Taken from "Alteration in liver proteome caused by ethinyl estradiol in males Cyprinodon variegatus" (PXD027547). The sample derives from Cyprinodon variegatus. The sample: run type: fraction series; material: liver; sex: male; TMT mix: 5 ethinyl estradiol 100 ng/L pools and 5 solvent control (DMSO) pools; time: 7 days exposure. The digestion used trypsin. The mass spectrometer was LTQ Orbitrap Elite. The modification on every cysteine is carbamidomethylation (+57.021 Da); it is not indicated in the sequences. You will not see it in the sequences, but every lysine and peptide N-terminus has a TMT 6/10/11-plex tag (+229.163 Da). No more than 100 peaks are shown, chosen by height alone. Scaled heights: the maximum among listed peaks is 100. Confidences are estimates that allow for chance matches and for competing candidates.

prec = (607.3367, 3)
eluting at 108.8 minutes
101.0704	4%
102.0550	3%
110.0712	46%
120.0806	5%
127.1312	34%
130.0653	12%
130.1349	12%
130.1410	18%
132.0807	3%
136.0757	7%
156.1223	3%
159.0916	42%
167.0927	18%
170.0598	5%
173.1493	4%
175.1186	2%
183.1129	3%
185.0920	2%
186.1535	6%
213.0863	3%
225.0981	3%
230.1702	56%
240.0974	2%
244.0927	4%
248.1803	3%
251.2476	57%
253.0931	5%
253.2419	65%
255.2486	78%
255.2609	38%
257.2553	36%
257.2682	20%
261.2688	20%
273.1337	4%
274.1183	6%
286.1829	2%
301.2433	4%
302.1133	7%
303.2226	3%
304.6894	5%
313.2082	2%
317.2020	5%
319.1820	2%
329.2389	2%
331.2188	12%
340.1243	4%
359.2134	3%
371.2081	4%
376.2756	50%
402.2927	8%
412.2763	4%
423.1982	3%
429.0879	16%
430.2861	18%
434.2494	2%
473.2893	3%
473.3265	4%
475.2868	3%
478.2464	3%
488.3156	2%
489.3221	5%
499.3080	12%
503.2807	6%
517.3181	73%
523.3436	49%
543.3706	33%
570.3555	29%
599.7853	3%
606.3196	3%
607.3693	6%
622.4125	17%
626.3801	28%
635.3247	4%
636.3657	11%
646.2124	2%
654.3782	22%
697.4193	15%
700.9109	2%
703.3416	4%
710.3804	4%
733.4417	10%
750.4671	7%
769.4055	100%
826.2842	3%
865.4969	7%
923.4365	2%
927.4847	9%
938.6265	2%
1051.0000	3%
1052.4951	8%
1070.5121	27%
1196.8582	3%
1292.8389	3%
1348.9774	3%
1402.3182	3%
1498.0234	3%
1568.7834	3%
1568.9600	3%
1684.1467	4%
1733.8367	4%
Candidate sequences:
- TVSHDWDQVFK (confidence 0.90)
Mods: only the fixed ones; Chemical formula: C78[13C]8H128N18[15N]2O23; Calculated monoisotopic mass: 1818.9670 Da; Intensity explained: 54%; Residues whose order the peaks leave open: none
Annotated peaks: 376.2756 y1, 523.3436 y2, 622.4125 y3, 750.4671 y4, 865.4969 y5, 331.2188 b1, 430.2861 b2, 517.3181 b3, 654.3782 b4, 769.4055 b5, 478.2464 b6^2, 1070.5121 b7, 599.7853 b8^2, 733.4417 y4-NH3, 412.2763 b2-H2O, 499.3080 b3-H2O, 636.3657 b4-H2O, 1052.4951 b7-H2O, 303.2226 a1, 402.2927 a2, 489.3221 a3, 626.3801 a4, 225.0981 internal SH, 244.0927 internal DQ, 253.0931 internal HD, 274.1183 internal DW-CO, 302.1133 internal DW, 340.1243 internal SHD, 101.0704 imm. Q, 110.0712 imm. H, 120.0806 imm. F, 159.0916 imm. W, 230.1702 whole tag, 127.1312 tag reporter, 130.1349 tag reporter, 130.1410 tag reporter